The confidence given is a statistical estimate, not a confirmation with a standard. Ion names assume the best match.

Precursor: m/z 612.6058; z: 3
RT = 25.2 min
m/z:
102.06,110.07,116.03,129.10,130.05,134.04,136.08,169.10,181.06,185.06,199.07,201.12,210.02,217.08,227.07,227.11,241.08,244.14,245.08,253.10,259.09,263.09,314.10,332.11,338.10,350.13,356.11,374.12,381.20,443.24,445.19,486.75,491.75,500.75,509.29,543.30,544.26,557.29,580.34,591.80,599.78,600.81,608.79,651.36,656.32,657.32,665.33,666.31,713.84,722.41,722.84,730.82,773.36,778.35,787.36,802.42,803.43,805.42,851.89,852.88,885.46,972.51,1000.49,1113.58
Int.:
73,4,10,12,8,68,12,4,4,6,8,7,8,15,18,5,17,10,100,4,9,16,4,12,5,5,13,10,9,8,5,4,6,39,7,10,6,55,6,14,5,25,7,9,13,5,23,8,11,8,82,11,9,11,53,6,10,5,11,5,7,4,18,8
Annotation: y2-H2O+ at 245.08, b13++ at 722.84, immonium E at 102.06, y1+ at 134.04, b10++ at 557.29, b14++ at 787.36, b9++ at 500.75, b11++ at 600.81, b12++ at 665.33, b9+ at 1000.49, internal EE-H2O at 241.08, y2+ at 263.09, internal SE at 217.08, b11-H2O++ at 591.80, b12-H2O++ at 656.32, immonium Y at 136.08, internal SED at 332.11, b14-H2O++ at 778.35, b15++ at 851.89, b13-H2O++ at 713.84, y3-H2O+ at 374.12, b2+ at 244.14, y1-H2O+ at 116.03, internal EE at 259.09, b6+ at 651.36, b3+ at 381.20, internal SE-H2O at 199.07, b10+ at 1113.58, b8++ at 443.24, internal IS at 201.12, b4+ at 509.29, b8+ at 885.46, b9-H2O++ at 491.75, b5+ at 580.34, internal AYD at 350.13, internal DISE at 445.19, b2-NH3+ at 227.11, immonium H at 110.07, internal SED-H2O at 314.10
Candidate peptides: {"SRHKAAAYDISEDEED": "99%"}
Modified residues: none
Chemical formula: C75H114N22O32
Intensity explained: 81%
Bonds covered: 13 of 15
Protein: Choline-phosphate cytidylyltransferase A (PCYT1A, P49585)
Protein positions: 352-367
Taxon: Homo sapiens
Residues the ladder does not order: S1-R2, A7-Y8

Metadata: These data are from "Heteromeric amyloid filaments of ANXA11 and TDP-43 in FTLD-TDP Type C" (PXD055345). Source species: Homo sapiens. Sample conditions: material: prefrontal cortex, sarkosyl-insoluble filament extract; clinical group: FTLD-TDP type C; extract: sarkosyl-insoluble, chymotrypsin digest; fraction: 1. Proteolytic enzyme: chymotrypsin. The instrument in this experiment was Q Exactive Plus; ions were fragmented by HCD.